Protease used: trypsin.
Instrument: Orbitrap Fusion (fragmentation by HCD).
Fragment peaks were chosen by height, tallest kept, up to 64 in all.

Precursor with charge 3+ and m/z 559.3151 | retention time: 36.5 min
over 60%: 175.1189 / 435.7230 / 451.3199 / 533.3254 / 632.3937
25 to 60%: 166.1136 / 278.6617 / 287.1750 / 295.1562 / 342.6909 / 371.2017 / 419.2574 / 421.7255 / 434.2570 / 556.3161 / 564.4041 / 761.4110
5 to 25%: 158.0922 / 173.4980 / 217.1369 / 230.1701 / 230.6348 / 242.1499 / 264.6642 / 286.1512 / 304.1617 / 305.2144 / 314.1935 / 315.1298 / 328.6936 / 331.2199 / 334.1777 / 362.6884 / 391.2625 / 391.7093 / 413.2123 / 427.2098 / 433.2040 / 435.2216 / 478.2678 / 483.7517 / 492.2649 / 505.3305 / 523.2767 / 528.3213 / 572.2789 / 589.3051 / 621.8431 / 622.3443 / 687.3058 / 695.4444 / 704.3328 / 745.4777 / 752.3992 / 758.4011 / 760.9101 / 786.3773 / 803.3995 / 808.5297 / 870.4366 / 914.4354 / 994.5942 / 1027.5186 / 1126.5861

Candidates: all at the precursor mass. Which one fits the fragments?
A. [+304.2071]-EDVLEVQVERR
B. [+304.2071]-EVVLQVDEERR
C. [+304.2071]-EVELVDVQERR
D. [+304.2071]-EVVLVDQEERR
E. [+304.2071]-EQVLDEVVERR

Chosen: B ([+304.2071]-EVVLQVDEERR). b and y ions matched to peaks: 6 for A, 13 for B, 7 for C, 11 for D and 6 for E.

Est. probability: 0.99
Annotation: 175.1189 y1, 331.2199 y2, 166.1136 y2(2+), 230.6348 y3(2+), 589.3051 y4, 295.1562 y4(2+), 704.3328 y5, 803.3995 y6, 621.8431 y10(2+), 434.2570 b1, 533.3254 b2, 632.3937 b3, 745.4777 b4, 158.0922 y1-NH3, 314.1935 y2-NH3, 572.2789 y4-NH3, 286.1512 y4-H2O(2+), 687.3058 y5-NH3, 786.3773 y6-NH3, 914.4354 y7-NH3, 1027.5186 y8-NH3, 1126.5861 y9-NH3, 505.3305 a2, 305.2144 tag ion